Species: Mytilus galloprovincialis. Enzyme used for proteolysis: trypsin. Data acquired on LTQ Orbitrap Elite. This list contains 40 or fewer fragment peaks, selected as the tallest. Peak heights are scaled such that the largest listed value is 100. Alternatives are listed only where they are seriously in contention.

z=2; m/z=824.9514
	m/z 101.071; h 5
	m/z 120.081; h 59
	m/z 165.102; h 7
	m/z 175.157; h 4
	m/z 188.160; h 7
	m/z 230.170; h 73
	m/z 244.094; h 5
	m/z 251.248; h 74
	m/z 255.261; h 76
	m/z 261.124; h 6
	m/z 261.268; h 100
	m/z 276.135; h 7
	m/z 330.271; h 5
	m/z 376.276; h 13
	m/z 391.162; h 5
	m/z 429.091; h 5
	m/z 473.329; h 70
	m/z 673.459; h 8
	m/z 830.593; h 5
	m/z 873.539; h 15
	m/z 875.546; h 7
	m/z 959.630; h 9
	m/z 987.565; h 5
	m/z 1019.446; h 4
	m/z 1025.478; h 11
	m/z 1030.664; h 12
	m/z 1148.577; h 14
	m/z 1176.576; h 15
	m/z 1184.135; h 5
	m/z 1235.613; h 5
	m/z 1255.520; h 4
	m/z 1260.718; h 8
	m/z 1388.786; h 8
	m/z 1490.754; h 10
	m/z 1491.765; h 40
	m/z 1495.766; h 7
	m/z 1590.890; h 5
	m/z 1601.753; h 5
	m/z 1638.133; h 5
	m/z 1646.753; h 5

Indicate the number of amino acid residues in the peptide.
Length: 10 residues.

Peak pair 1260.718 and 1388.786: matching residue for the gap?
Subtraction gives 128.068, which matches the residue mass of glutamine (Q) (128.059).

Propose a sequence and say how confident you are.
[+42.0106]-AFQDDAEK[+229.1629]PK[+229.1629] - 0.99

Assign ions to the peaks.
101.071,imm(Q)
120.081,imm(F)
230.170,intact tag
261.124,b2+
376.276,y1+
391.162,int FQD
473.329,y2+
830.593,y3+
959.630,y4+
1030.664,y5+
1148.577,a8+
1176.576,b8+
1260.718,y7+
1388.786,y8+